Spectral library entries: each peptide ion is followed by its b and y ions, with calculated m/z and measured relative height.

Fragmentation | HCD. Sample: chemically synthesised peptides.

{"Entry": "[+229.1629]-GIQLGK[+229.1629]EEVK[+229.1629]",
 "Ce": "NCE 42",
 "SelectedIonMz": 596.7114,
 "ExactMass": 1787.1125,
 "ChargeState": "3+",
 "peaks": [[287.192, 98, "b(1)"], [376.276, 99, "y(1)"], [400.276, 69, "b(2)"], [475.344, 49, "y(2)"], [528.334, 100, "b(3)"], [545.847, 7, "y(5)(2+)"], [574.358, 22, "y(6)(2+)"], [592.874, 21, "b(7)(2+)"], [604.387, 35, "y(3)"], [630.900, 18, "y(7)(2+)"], [641.418, 30, "b(4)"], [657.395, 38, "b(8)(2+)"], [694.929, 16, "y(8)(2+)"], [698.440, 16, "b(5)"], [706.929, 11, "b(9)(2+)"], [733.429, 30, "y(4)"], [751.471, 7, "y(9)(2+)"], [1090.687, 3, "y(5)"], [1147.709, 8, "y(6)"], [1260.793, 3, "y(7)"]]}

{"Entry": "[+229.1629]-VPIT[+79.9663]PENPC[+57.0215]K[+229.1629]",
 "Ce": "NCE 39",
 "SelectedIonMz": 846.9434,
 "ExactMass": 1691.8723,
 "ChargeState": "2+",
 "peaks": [[329.239, 100, "b(1)"], [376.276, 38, "y(1)"], [426.291, 10, "b(2)"], [487.252, 2, "y(6)(2+)"], [536.306, 8, "y(2)"], [539.375, 7, "b(3)"], [633.359, 79, "y(3)"], [747.402, 23, "y(4)"], [876.445, 6, "y(5)"], [973.497, 39, "y(6)"]]}

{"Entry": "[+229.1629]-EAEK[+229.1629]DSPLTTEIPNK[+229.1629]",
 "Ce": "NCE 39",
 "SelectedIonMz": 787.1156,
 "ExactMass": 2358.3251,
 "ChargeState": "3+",
 "peaks": [[294.189, 6, "y(3)(2+)"], [359.213, 12, "b(1)"], [376.276, 28, "y(1)"], [430.250, 12, "b(2)"], [458.779, 3, "b(4)(2+)"], [490.319, 17, "y(2)"], [516.292, 61, "b(5)(2+)"], [559.292, 10, "b(3)"], [559.808, 20, "b(6)(2+)"], [587.371, 100, "y(3)"], [608.335, 7, "b(7)(2+)"], [664.877, 19, "b(8)(2+)"], [700.456, 11, "y(4)"], [715.401, 11, "b(9)(2+)"], [765.924, 6, "b(10)(2+)"], [829.498, 4, "y(5)"], [830.446, 16, "b(11)(2+)"], [886.988, 2, "b(12)(2+)"], [916.550, 1, "b(4)"], [930.546, 3, "y(6)"], [1031.593, 9, "y(7)"], [1118.609, 2, "b(6)"], [1328.762, 2, "y(10)"]]}

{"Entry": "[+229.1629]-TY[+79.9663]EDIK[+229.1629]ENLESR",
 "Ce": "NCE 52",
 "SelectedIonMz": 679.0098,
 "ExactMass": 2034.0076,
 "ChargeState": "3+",
 "peaks": [[175.119, 70, "y(1)"], [262.151, 100, "y(2)"], [331.218, 29, "b(1)"], [391.194, 9, "y(3)"], [504.278, 9, "y(4)"], [574.248, 11, "b(2)"], [618.321, 15, "y(5)"], [644.833, 5, "b(6)(2+)"], [703.290, 10, "b(3)"], [709.354, 3, "b(7)(2+)"], [747.363, 8, "y(6)"], [818.317, 49, "b(4)"], [931.401, 6, "b(5)"]]}

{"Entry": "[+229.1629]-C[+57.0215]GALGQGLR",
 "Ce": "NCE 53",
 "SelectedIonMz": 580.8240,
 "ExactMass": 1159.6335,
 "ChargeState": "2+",
 "peaks": [[175.119, 100, "y(1)"], [288.203, 7, "y(2)"], [345.224, 4, "y(3)"], [390.201, 32, "b(1)"], [447.222, 56, "b(2)"], [473.283, 2, "y(4)"], [518.259, 77, "b(3)"], [530.305, 6, "y(5)"], [631.344, 17, "b(4)"], [643.389, 2, "y(6)"], [688.365, 11, "b(5)"], [771.447, 3, "y(8)"], [816.424, 3, "b(6)"]]}

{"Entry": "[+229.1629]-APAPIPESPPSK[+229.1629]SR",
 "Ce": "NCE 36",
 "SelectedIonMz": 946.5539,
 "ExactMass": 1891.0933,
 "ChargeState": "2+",
 "peaks": [[175.119, 6, "y(1)"], [262.151, 2, "y(2)"], [301.207, 85, "b(1)"], [398.260, 13, "b(2)"], [469.297, 43, "b(3)"], [494.293, 4, "y(7)(2+)"], [566.350, 6, "b(4)"], [607.341, 32, "y(9)(2+)"], [619.409, 2, "y(3)"], [663.883, 2, "y(10)(2+)"], [679.434, 30, "b(5)"], [712.409, 21, "y(11)(2+)"], [747.927, 5, "y(12)(2+)"], [796.454, 33, "y(13)(2+)"], [803.494, 3, "y(5)"], [859.498, 1, "b(13)(2+)"], [900.546, 26, "y(6)"], [905.529, 8, "b(7)"], [987.578, 30, "y(7)"], [992.561, 6, "b(8)"], [1116.621, 4, "y(8)"], [1213.674, 100, "y(9)"], [1326.758, 6, "y(10)"], [1423.811, 41, "y(11)"], [1494.848, 6, "y(12)"], [1591.901, 55, "y(13)"], [1717.989, 3, "b(13)"]]}

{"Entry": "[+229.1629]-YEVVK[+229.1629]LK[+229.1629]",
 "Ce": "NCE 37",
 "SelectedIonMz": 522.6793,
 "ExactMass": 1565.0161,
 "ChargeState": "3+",
 "peaks": [[376.276, 88, "y(1)"], [393.234, 53, "b(1)"], [423.812, 36, "y(3)(2+)"], [473.347, 52, "y(4)(2+)"], [489.360, 64, "y(2)"], [522.276, 61, "b(2)"], [522.881, 100, "y(5)(2+)"], [539.339, 64, "b(5)(2+)"], [587.402, 93, "y(6)(2+)"], [595.881, 31, "b(6)(2+)"], [621.345, 41, "b(3)"], [720.413, 30, "b(4)"], [846.618, 14, "y(3)"], [945.686, 8, "y(4)"]]}

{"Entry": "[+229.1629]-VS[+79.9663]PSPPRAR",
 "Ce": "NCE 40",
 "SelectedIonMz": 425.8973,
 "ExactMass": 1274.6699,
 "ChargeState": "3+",
 "peaks": [[175.119, 32, "y(1)"], [246.156, 9, "y(2)"], [250.159, 12, "y(4)(2+)"], [298.685, 100, "y(5)(2+)"], [329.239, 23, "b(1)"], [342.201, 10, "y(6)(2+)"], [390.727, 50, "y(7)(2+)"], [402.257, 2, "y(3)"], [496.237, 4, "b(2)"], [499.310, 21, "y(4)"], [596.363, 23, "y(5)"], [683.395, 9, "y(6)"], [780.448, 2, "y(7)"]]}

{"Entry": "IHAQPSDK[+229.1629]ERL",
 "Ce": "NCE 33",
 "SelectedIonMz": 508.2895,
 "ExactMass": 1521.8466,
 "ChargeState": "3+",
 "peaks": [[251.150, 29, "b(2)"], [288.203, 2, "y(2)"], [322.187, 8, "b(3)"], [387.755, 8, "y(4)(2+)"], [450.246, 3, "b(4)"], [537.311, 32, "y(7)(2+)"], [601.341, 17, "y(8)(2+)"], [636.859, 100, "y(9)(2+)"], [705.389, 5, "y(10)(2+)"], [1073.615, 3, "y(7)"]]}

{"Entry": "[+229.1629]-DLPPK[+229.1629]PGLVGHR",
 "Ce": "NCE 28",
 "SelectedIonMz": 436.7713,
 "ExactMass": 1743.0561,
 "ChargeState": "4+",
 "peaks": [[175.119, 5, "y(1)"], [234.638, 3, "y(4)(2+)"], [312.178, 2, "y(2)"], [345.197, 7, "b(1)"], [368.217, 27, "y(7)(2+)"], [369.199, 21, "y(3)"], [429.601, 1, "y(10)(3+)"], [458.281, 51, "b(2)"], [468.268, 17, "y(4)"], [505.326, 100, "b(5)(2+)"], [546.846, 8, "y(8)(2+)"], [555.334, 2, "b(3)"], [581.352, 6, "y(5)"], [582.363, 17, "b(7)(2+)"], [595.372, 11, "y(9)(2+)"], [638.373, 14, "y(6)"], [638.905, 11, "b(8)(2+)"], [735.426, 26, "y(7)"]]}

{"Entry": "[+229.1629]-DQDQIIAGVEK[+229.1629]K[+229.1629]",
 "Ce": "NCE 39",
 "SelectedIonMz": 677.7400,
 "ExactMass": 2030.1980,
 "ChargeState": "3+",
 "peaks": [[345.197, 44, "b(1)"], [367.270, 8, "y(2)(2+)"], [376.276, 29, "y(1)"], [431.792, 3, "y(3)(2+)"], [473.256, 20, "b(2)"], [481.326, 2, "y(4)(2+)"], [509.837, 8, "y(5)(2+)"], [545.355, 8, "y(6)(2+)"], [588.283, 100, "b(3)"], [601.897, 6, "y(7)(2+)"], [658.439, 2, "y(8)(2+)"], [716.341, 89, "b(4)"], [722.469, 3, "y(9)(2+)"], [733.534, 12, "y(2)"], [829.425, 44, "b(5)"], [844.011, 2, "y(11)(2+)"], [862.576, 15, "y(3)"], [942.509, 17, "b(6)"], [961.645, 4, "y(4)"], [1013.547, 10, "b(7)"], [1018.666, 14, "y(5)"], [1070.568, 8, "b(8)"], [1089.703, 21, "y(6)"], [1169.636, 4, "b(9)"], [1202.787, 10, "y(7)"], [1298.679, 2, "b(10)"], [1315.871, 1, "y(8)"]]}